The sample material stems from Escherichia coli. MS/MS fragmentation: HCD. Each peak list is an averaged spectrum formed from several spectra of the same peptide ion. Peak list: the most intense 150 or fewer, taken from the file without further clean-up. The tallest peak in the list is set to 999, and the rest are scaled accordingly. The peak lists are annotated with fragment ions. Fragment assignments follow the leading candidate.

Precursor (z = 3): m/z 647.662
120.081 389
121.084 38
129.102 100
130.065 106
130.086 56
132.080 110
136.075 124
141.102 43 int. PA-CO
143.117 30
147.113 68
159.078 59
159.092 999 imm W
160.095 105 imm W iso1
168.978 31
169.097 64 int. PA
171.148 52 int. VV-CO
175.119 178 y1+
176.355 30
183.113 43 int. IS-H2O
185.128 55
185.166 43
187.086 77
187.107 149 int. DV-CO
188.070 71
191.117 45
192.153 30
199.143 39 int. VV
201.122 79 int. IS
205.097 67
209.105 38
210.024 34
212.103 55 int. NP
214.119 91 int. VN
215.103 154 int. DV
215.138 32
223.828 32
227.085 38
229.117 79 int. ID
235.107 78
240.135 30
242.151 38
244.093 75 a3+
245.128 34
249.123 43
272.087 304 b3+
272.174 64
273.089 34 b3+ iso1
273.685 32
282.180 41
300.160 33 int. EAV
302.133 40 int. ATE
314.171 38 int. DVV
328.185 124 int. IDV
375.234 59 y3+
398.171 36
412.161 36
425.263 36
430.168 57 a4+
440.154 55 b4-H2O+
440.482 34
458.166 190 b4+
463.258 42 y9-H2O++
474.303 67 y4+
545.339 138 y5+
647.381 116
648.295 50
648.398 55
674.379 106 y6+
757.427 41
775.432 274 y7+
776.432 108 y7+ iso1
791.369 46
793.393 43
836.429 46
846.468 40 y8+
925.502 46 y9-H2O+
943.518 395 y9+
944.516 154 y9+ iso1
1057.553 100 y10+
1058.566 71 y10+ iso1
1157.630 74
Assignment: (fo)-GDAWIDVVNPATEAVISR
Estimated confidence: secure, 99%
Modifications: formylation on the N-terminus
Intensity explained: 64%
Bond coverage: 11 of 17
Species: Escherichia coli
Order not shown by the fragments: G1-A3, I5-V8, I16-S17